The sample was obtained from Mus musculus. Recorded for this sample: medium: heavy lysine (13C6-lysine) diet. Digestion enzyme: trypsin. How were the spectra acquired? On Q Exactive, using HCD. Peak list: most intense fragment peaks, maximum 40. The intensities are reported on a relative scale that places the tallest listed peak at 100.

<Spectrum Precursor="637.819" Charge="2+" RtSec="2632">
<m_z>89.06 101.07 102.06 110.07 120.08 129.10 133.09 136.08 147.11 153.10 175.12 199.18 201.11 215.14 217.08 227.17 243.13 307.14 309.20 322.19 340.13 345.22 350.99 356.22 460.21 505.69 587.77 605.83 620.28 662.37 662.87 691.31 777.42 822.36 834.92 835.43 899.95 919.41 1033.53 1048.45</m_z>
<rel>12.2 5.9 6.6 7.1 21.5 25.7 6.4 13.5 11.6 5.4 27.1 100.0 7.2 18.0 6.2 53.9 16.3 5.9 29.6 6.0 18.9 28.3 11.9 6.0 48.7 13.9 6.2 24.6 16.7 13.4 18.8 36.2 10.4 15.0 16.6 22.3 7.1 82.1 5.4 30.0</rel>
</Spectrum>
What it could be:
  IIEPMAC(cam)DGLR | 99%
Modified residues: carbamidomethylation on C7; Elemental formula: C53H91N15O17S2; Calculated mass: 1273.6159 Da; Explained intensity: 59%; Bonds covered: 7 of 10; Organism: Mus musculus; Order not shown by the fragments: C7-D8, G9-L10
Peaks accounted for:
ion	m/z
imm E	102.06
y1	175.12
a2	199.18
internal-IE-CO	215.14
b2	227.17
internal-IE	243.13
y3	345.22
b3	356.22
y8²⁺	460.21
y5	620.28
y6	691.31
y7	822.36
y8	919.41
y9	1048.45